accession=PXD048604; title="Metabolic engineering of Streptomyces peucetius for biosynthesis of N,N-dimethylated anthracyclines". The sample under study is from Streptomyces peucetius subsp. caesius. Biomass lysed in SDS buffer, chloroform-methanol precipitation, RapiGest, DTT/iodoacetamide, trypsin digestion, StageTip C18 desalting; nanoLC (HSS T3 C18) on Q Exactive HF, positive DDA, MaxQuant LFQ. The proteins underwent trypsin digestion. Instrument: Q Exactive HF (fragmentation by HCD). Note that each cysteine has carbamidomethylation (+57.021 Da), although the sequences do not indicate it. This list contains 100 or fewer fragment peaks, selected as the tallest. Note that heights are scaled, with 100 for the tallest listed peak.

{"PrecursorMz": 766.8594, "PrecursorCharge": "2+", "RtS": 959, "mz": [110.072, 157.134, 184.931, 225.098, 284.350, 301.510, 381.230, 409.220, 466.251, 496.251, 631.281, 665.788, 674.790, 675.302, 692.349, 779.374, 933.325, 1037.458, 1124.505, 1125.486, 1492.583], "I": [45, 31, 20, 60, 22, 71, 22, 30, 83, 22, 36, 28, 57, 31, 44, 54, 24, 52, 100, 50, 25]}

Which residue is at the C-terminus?
R, that is, arginine.

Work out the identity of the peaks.
466.251: y4
692.349: y6 +PE
779.374: y7 +S
1037.458: y9 +EE
1124.505: y10 +S
631.281: y11^2 +H
674.790: y12^2 +S
409.220: b4
496.251: b5 +S
665.788: y12-H2O^2
157.134: a2
225.098: internal-SH
110.072: immonium H

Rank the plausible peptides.
#1 AISHSEESPEPHGR - confident, 99%

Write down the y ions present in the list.
y4, y6, y7, y9, y10, y11 and y12.

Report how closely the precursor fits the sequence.
By calculation the m/z is 766.8580, which means an error of +1.8 ppm.

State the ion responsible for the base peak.
m/z 1124.505 is labelled y10, which refers to the last 10 residues (SEESPEPHGR), charge 1+.

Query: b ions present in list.
b4 and b5.